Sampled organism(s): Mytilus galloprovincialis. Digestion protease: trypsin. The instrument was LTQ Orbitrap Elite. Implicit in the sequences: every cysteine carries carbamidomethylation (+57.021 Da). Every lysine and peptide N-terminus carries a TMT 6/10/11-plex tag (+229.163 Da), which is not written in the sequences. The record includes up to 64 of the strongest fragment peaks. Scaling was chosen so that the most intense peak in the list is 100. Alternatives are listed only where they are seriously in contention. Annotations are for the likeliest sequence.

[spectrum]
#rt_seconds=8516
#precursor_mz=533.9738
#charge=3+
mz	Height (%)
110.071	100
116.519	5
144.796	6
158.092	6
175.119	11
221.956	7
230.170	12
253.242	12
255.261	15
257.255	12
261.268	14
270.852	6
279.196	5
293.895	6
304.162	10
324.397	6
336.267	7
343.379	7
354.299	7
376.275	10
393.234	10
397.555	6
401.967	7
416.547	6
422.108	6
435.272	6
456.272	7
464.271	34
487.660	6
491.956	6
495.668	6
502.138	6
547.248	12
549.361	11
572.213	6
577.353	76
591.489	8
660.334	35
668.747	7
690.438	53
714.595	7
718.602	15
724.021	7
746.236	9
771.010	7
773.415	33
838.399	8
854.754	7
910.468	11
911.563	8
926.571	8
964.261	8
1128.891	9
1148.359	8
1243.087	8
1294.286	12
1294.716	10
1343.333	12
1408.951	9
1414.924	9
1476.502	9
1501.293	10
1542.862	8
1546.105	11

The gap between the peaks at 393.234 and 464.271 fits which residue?
Observed 71.037, residue mass 71.037, matched to alanine (A).

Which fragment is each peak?
- 175.119: y1 +R
- 304.162: y2 +E
- 547.248: y4 +NE
- 660.334: y5 +L
- 773.415: y6 +L
- 910.468: y7 +H
- 393.234: b1 +Y
- 464.271: b2 +A
- 577.353: b3 +L
- 690.438: b4 +L
- 158.092: y1-NH3
- 549.361: a3
- 435.272: int. ALLH
- 110.071: H immonium
- 230.170: tag ion

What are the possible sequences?
YALLHLLNEER (confidence 99%)

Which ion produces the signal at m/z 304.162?
The peak at m/z 304.162 is assigned to y2, which represents the last 2 residues (ER), charge 1+.

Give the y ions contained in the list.
y1, y2, y4, y5, y6 and y7.

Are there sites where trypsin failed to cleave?
Zero missed sites.

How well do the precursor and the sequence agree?
The m/z calculates to 533.9734, so the error is +0.8 ppm.